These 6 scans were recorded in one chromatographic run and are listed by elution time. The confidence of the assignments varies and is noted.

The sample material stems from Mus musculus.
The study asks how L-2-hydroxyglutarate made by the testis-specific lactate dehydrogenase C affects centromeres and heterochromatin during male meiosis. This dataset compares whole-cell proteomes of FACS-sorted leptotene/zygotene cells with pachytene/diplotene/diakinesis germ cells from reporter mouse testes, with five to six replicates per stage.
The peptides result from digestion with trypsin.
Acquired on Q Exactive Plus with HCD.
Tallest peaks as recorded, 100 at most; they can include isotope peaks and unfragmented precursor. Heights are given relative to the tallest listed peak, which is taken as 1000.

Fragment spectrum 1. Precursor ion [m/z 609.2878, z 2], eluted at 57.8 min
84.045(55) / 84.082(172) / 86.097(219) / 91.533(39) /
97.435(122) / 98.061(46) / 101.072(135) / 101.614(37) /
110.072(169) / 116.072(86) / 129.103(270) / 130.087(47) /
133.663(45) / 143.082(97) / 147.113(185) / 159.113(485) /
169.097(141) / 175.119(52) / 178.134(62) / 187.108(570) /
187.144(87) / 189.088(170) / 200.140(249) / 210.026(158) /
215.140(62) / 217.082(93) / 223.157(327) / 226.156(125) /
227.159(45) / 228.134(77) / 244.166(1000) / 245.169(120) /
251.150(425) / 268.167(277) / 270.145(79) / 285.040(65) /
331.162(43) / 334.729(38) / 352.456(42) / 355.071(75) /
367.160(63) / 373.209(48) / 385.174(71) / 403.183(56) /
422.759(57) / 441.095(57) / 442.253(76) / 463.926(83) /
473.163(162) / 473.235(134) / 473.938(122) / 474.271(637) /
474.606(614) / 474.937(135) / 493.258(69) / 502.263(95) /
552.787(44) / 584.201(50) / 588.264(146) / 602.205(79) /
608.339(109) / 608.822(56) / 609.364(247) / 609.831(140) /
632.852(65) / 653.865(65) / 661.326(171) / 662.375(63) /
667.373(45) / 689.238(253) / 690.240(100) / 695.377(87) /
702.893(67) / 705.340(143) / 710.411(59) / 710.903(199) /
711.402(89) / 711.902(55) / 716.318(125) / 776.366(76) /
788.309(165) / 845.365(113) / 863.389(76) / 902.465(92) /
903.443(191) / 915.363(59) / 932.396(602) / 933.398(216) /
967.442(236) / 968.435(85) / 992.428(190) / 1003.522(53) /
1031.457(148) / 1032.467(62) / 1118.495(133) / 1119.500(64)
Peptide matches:
- VSVSEQDGGDPK	near certain, 99%
Assignments:
y1 147.113
y2 244.166
y5 473.235
y6 588.264
y7 716.318
y8 845.365
y9 932.396
y10 1031.457
y11 1118.495
b2 187.108
b4 373.209
y1-H2O 129.103
y1-NH3 130.087
y2-H2O 226.156
y9-NH3 915.363
b2-H2O 169.097
b3-H2O 268.167
a2 159.113
SVSE internal 403.183
immonium E-H2O 84.045
immonium K-NH3 84.082
immonium Q 101.072
y2-H2O 13C 227.159
y2 13C 245.169
y9 13C 933.398
y10 13C 1032.467
y11 13C 1119.500

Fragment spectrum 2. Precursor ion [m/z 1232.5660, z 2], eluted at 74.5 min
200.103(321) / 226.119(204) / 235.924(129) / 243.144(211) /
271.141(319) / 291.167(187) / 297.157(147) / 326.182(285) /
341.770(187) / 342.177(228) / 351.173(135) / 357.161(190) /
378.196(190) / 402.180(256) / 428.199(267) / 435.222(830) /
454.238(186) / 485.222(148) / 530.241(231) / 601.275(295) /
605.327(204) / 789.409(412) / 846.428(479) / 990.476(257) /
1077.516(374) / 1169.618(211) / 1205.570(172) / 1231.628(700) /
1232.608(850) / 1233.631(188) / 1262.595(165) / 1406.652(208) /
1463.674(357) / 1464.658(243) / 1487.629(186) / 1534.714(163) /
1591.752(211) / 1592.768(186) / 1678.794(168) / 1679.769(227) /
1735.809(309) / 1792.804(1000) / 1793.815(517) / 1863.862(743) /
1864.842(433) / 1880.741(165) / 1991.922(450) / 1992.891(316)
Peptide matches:
- AAGAMAGAAGGSGAGGSGGASGSGPSGLGSGSK	near certain, 99%
Assignments:
y3 291.167
y4 378.196
y5 435.222
y7 605.327
y9 789.409
y10 846.428
y12 990.476
y13 1077.516
y15 1205.570
y16 1262.595
y18 1406.652
y19 1463.674
y20 1534.714
y21 1591.752
y22 1678.794
y23 1735.809
y24 1792.804
y25 1863.862
y27 1991.922
b3 200.103
b4 271.141
b5 402.180
b7 530.241
b8 601.275
a4 243.144
y21 13C 1592.768
y24 13C 1793.815

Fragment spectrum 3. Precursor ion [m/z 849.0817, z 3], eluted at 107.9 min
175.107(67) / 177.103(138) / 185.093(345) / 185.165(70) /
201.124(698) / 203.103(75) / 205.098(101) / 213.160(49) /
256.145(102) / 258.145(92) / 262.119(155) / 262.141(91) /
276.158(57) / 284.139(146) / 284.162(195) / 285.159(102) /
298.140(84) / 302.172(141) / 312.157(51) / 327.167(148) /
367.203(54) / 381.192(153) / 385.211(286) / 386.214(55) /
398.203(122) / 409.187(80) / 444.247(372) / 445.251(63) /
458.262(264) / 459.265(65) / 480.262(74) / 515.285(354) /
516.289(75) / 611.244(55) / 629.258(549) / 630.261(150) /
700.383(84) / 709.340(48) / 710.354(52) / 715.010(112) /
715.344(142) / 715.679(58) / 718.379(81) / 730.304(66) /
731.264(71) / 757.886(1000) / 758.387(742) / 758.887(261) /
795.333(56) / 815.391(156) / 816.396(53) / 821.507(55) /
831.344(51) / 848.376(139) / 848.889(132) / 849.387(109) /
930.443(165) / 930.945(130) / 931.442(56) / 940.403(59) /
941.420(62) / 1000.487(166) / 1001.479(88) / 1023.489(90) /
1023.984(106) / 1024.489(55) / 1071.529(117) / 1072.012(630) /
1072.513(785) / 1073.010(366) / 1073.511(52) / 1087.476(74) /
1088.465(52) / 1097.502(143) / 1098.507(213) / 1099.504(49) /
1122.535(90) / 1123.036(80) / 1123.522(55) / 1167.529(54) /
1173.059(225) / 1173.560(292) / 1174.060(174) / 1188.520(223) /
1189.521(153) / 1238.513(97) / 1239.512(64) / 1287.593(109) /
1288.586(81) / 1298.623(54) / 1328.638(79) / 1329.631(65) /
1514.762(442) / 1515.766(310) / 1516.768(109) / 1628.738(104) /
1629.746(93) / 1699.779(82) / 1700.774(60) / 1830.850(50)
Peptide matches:
- TVTTPWTEDPRLFADQGDAPAEK	near certain, 98%
Assignments:
y2 276.158
y4 444.247
y5 515.285
y5++ 258.145
y8 815.391
y14 1514.762
y14++ 757.886
y17++ 930.443
y18++ 1023.489
y19++ 1072.012
y20++ 1122.535
y21++ 1173.059
b2 201.124
b3 302.172
b3-H2O 284.162
b4-H2O 385.211
TT-CO internal 175.107
TT-H2O internal 185.093
TT internal 203.103
PW-CO internal 256.145
PW internal 284.139
PAE internal 298.140
PWTED internal 629.258
PRLFAD internal 700.383
b4-H2O 13C 386.214
y4 13C 445.251
y5 13C 516.289
PWTED internal 13C 630.261
y14++ 13C 758.387
y14++ 13C2 758.887
y8 13C 816.396
y17++ 13C 930.945
y17++ 13C2 931.442
y18++ 13C 1023.984
y18++ 13C2 1024.489
y19++ 13C 1072.513
y19++ 13C2 1073.010
y19++ 13C3 1073.511
y20++ 13C 1123.036
y21++ 13C 1173.560
y21++ 13C2 1174.060
y14 13C 1515.766
y14 13C2 1516.768

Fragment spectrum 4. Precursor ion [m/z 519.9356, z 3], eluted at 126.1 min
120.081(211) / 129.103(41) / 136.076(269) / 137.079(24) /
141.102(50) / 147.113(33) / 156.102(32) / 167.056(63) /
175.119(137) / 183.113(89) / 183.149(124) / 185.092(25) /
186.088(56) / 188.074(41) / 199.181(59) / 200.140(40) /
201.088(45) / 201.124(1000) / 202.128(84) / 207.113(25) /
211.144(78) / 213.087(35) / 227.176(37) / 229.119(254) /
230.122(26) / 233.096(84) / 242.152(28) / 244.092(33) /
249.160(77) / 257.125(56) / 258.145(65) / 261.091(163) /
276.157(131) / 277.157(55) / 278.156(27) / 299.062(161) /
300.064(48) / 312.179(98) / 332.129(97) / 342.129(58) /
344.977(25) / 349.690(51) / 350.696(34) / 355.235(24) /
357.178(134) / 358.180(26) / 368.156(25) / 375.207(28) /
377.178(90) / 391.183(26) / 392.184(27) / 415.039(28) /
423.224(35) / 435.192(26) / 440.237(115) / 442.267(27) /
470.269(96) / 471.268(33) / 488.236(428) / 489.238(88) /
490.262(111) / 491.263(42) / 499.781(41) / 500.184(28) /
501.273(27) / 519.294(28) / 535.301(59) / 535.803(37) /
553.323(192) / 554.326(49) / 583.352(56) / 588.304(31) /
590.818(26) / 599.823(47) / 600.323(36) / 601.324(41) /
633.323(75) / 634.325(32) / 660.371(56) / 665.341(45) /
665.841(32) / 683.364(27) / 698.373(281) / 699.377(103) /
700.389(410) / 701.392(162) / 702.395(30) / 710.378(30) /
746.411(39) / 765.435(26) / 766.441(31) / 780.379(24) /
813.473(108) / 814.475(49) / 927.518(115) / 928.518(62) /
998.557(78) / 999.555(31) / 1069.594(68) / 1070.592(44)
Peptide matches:
- DLMEAANIFLQHR	near certain, 99%
Assignments:
y1 175.119
y2 312.179
y3 440.237
y4 553.323
y5 700.389
y6 813.473
y7 927.518
y8 998.557
y8++ 499.781
y9 1069.594
y9++ 535.301
y10++ 599.823
y11++ 665.341
b2 229.119
y5-NH3 683.364
y10-H2O++ 590.818
a2 201.124
AN internal 186.088
EA internal 201.088
ME-CO internal 233.096
LQ internal 242.152
AAN internal 257.125
ME internal 261.091
MEA internal 332.129
immonium F 120.081
a2 13C 202.128
b2 13C 230.122
y9++ 13C 535.803
y4 13C 554.326
y10++ 13C 600.323
y11++ 13C 665.841
y5 13C 701.392
y5 13C2 702.395
y6 13C 814.475
y7 13C 928.518
y8 13C 999.555
y9 13C 1070.592
Likely also present: LDQLIYIPLPDEK [z=3] - y1 147.113, y2 276.157, b3 357.178, y3 391.183, y4 488.236, y5 601.324, y6 698.373, b6 746.411

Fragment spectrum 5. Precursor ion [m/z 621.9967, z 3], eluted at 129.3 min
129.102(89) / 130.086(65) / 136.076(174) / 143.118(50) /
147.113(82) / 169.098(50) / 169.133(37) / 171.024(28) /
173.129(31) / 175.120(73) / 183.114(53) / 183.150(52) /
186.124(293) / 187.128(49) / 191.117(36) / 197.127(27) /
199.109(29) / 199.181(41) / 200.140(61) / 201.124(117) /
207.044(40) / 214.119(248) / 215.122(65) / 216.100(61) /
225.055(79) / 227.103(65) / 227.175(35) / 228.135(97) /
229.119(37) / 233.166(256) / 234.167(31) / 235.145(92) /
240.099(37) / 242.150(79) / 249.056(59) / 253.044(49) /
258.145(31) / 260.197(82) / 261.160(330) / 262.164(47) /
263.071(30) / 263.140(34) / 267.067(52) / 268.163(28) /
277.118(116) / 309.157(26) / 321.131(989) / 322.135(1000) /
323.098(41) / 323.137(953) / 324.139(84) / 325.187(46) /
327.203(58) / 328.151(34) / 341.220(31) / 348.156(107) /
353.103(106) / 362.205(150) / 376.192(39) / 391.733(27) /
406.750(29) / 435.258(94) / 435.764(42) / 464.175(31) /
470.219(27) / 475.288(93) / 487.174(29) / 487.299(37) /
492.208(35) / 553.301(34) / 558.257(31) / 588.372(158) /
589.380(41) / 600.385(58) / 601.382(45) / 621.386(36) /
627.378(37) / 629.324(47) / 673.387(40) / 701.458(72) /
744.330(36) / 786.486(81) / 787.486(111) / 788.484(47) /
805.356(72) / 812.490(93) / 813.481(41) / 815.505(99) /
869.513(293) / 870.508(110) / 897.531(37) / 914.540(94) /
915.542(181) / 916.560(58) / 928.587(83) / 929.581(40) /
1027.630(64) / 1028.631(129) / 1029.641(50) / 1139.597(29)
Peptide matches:
- VYNDAQNMLNILISQK	very likely, 90%
Assignments:
y1 147.113
y3 362.205
y4 475.288
y5 588.372
y6 701.458
y7 815.505
y8 928.587
b2 263.140
b4 492.208
b7 805.356
y1-H2O 129.102
y1-NH3 130.086
y2-NH3 258.145
a2 235.145
immonium Y 136.076
y5 13C 589.380

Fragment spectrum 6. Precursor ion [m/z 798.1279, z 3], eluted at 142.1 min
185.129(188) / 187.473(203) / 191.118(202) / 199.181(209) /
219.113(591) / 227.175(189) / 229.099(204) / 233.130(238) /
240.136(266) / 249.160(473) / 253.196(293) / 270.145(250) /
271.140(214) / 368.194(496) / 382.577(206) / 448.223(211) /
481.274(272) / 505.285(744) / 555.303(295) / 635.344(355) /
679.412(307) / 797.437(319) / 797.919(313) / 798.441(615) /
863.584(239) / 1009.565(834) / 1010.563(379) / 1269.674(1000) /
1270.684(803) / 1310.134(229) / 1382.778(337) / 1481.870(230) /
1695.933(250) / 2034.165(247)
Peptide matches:
- FAIPAAQLVVLPYPMLLHAATR	toss-up, 60%
Assignments:
y5 555.303
y9 1009.565
y9++ 505.285
y11 1269.674
y11++ 635.344
y12 1382.778
b2 219.113
a2 191.118
AI internal 185.129
LL-CO internal 199.181
LL internal 227.175
PM internal 229.099
PAA internal 240.136
AAQ internal 271.140
PAAQ internal 368.194
y9 13C 1010.563
y11 13C 1270.684